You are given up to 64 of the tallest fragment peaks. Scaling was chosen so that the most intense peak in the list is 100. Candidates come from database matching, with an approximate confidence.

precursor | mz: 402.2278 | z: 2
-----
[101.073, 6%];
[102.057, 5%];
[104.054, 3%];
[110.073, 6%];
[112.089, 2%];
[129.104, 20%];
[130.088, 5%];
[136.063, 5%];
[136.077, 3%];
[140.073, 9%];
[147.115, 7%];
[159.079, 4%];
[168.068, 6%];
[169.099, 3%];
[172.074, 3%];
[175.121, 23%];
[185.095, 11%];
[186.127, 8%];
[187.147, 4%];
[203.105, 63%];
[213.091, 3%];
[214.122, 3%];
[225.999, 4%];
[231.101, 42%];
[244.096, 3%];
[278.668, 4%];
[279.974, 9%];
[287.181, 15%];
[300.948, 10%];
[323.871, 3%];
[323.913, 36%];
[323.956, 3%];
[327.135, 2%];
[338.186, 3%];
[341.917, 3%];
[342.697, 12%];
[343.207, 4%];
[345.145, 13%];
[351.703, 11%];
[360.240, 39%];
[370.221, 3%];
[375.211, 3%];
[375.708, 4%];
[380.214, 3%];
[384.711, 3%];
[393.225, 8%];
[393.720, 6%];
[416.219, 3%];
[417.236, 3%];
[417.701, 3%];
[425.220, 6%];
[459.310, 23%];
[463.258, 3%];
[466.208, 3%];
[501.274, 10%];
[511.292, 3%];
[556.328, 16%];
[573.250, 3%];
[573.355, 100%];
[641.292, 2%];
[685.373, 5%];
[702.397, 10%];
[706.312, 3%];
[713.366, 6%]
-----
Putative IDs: {"TENVGKR": "98%"}
Mods: none
Chemical formula: C32H58N12O12
Bond coverage: 5 of 6
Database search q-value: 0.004
Precursor neutral mass: 802.441 Da
Termini: one end was not made by the enzyme
Order not fixed by the main ion series: G5-K6
Peak assignments: imm(E) at 102.057, imm(R-NH3) at 112.089, y1 at 175.121, internal GK at 186.127, a2 at 203.105, b2-H2O at 213.091, internal NV at 214.122, b2 at 231.101, internal EN at 244.096, y5-NH3^2 at 278.668, y5^2 at 287.181, b3-H2O at 327.135, y6-H2O^2 at 342.697, b3 at 345.145, y6^2 at 351.703, y3 at 360.240, p-H2O^2 at 393.225, y4 at 459.310, y5-NH3 at 556.328, y5 at 573.355, y6-NH3 at 685.373, y6 at 702.397

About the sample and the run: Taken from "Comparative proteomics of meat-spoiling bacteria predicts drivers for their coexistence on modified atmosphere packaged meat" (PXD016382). Conditions of this sample: material: bacterial cells; medium: meat simulation medium; time: exponential growth phase. Protease: trypsin. For these measurements the instrument was Q Exactive HF-X and fragmentation was done by HCD.